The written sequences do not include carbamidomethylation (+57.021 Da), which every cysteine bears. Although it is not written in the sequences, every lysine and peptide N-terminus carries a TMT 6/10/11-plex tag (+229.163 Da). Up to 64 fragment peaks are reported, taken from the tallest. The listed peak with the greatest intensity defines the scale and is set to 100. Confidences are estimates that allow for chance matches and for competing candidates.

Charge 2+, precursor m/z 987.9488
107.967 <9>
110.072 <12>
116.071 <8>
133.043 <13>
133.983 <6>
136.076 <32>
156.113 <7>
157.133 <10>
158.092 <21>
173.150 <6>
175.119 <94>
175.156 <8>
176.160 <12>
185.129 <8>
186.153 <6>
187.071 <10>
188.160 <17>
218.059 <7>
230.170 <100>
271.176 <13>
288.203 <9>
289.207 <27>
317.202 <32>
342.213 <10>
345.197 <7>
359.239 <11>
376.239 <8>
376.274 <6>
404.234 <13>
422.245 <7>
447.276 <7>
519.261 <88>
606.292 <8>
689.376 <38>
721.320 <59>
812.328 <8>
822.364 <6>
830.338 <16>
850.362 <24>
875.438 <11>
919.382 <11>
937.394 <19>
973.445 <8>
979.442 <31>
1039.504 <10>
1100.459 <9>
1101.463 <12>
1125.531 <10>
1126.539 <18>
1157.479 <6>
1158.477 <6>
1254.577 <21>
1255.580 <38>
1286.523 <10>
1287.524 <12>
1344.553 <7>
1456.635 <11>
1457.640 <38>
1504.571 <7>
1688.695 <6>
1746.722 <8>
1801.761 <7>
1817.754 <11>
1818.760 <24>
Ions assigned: y1 +R (175.119) | y2 +L (288.203) | y3 +A (359.239) | y6 +GCI (689.376) | y8 +GE (875.438) | y10 +SY (1125.531) | y11 +E (1254.577) | y13 +SD (1456.635) | b1 +S (317.202) | b2 +S (404.234) | b3 +D (519.261) | b4 +S (606.292) | b5 +D (721.320) | b6 +E (850.362) | b7 +S (937.394) | b8 +Y (1100.459) | b9 +G (1157.479) | b10 +E (1286.523) | y1-17 (158.092) | y2-17 (271.176) | y3-17 (342.213) | b7-18 (919.382) | a1 (289.207) | a2 (376.239) | a6 (822.364) | p-17^2+ (979.442) | IA-28 internal (157.133) | IA internal (185.129) | GE internal (187.071) | GC internal (218.059) | imm C(cam) (133.043) | imm Y (136.076) | tag ion (230.170) | b8 isotope (1101.463) | b9 isotope (1158.477) | b10 isotope (1287.524)
Best hit: SSDSDESYGEGCIALR (near certain)
PTMs: only the fixed ones; Formula: C77[13C]4H128N21[15N]O33S; Theoretical neutral mass: 1973.8839 Da; Error: -0.5 ppm; Matched intensity: 71%; Bond coverage: 13 of 15; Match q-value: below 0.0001; Measured neutral mass: 1973.883 Da

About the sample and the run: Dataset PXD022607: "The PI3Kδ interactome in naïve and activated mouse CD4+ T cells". This one is from Mus musculus. Conditions of this sample: material: CD4+ T cell blasts; extract: streptavidin affinity purification; mixed: p110δ-AviTag vs control pull-down, unstimulated vs TCR-stimulated. Protease used: trypsin. MS2 spectra: HCD, acquired on Q Exactive Plus.